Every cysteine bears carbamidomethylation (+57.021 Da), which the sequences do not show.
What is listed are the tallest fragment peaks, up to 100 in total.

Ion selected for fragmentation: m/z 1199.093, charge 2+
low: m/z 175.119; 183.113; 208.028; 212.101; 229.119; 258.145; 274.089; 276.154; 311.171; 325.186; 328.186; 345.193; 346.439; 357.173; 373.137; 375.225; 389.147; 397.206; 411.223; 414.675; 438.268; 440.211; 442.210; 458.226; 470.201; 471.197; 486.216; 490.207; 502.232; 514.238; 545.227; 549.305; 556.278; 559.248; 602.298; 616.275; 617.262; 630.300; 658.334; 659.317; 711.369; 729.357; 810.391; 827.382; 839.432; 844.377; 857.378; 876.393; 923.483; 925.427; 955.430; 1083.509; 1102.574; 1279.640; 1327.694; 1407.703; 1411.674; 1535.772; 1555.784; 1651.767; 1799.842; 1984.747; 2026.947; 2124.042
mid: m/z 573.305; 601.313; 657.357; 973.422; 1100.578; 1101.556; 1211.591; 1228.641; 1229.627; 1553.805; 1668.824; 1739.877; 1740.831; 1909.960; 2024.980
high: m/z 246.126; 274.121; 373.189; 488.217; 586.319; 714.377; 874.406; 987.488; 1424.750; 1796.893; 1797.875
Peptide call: CLVDIGADEPVQIICGAPNVEK
Reliability: confident
PTMs: only the fixed ones | Matched intensity: 77% | Bonds covered: 18 of 21 | Protein match: Phenylalanine--tRNA ligase beta subunit (pheT, A0ABM5LZQ7) | Location: 66-87 | Neutral mass: 2396.171 Da
Peak identities:
m/z 212.101: internal PN
m/z 229.119: internal DI
m/z 246.126: a(2)+
m/z 258.145: y(2)-H2O+
m/z 274.121: b(2)+
m/z 276.154: y(2)+
m/z 311.171: internal PNV
m/z 325.186: internal PVQ
m/z 328.186: internal LVD
m/z 345.193: a(3)+
m/z 357.173: internal DIGA
m/z 373.137: internal GADE
m/z 373.189: b(3)+
m/z 375.225: y(3)+
m/z 438.268: internal PVQI
m/z 440.211: internal PNVE
m/z 470.201: b(4)-H2O+
m/z 488.217: b(4)+
m/z 573.305: a(5)+
m/z 586.319: y(5)+
m/z 601.313: b(5)+
m/z 657.357: y(6)+
m/z 658.334: b(6)+
m/z 714.377: y(7)+
m/z 729.357: b(7)+
m/z 844.377: b(8)+
m/z 857.378: y(8)-NH3+
m/z 874.406: y(8)+
m/z 955.430: b(9)-H2O+
m/z 973.422: b(9)+
m/z 987.488: y(9)+
m/z 1100.578: y(10)+
m/z 1211.591: y(11)-NH3+
m/z 1228.641: y(11)+
m/z 1327.694: y(12)+
m/z 1407.703: y(13)-NH3+
m/z 1424.750: y(13)+
m/z 1535.772: y(14)-H2O+
m/z 1553.805: y(14)+
m/z 1651.767: y(15)-NH3+
m/z 1668.824: y(15)+
m/z 1739.877: y(16)+
m/z 1740.831: b(16)+
m/z 1796.893: y(17)+
m/z 1909.960: y(18)+
m/z 2024.980: y(19)+
m/z 2124.042: y(20)+

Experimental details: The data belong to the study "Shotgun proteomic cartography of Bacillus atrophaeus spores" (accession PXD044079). The specimen is from Bacillus atrophaeus ATCC 9372. Recorded for this sample: strain: ATCC 9372; material: spores; extract: SDS-PAGE single band, trypsin digest. Digestion enzyme: trypsin. MS used: Q Exactive HF.